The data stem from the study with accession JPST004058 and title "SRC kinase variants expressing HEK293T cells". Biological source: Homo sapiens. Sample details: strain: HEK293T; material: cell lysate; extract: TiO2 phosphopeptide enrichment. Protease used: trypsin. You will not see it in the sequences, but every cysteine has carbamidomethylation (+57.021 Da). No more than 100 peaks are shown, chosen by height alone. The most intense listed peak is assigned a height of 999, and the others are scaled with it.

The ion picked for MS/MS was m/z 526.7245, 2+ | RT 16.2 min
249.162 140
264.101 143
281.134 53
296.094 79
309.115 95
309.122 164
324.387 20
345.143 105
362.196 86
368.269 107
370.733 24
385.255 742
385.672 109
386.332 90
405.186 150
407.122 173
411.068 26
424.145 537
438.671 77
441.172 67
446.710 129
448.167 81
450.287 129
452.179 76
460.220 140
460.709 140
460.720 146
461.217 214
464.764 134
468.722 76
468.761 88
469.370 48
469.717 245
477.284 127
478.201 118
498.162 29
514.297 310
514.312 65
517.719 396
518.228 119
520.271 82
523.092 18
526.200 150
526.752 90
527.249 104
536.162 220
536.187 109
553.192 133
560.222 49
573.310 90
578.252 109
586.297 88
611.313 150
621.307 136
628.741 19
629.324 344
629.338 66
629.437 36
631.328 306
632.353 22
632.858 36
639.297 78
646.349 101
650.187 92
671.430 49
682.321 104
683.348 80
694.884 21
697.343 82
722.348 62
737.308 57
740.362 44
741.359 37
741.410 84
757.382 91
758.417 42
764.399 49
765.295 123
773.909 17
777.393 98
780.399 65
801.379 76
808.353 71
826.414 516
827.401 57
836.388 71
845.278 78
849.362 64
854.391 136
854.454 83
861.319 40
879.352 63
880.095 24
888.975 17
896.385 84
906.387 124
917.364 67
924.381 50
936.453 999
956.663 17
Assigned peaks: y3 +PLR (385.255) | y4 +E (514.297) | y5 +D (629.324) | y6 +Q (757.382) | y7 +S[Phospho] (924.381) | y5-H2O (611.313) | y6-NH3 (740.362) | b4-H3PO4 (441.172) | p-H2O++ (517.719) | y6-NH3 isotope (741.359)
Candidate peptides:
  QS[Phospho]QDEPLR | near certain, 99%
Mods: phosphorylation on S2 | Elemental formula: C39H66N13O19P | Mass error: +0.8 ppm | Share of listed intensity explained: 18% | Protein: TAR DNA-binding protein 43 (TARDBP, Q13148) | Order not shown by the fragments: P6-R8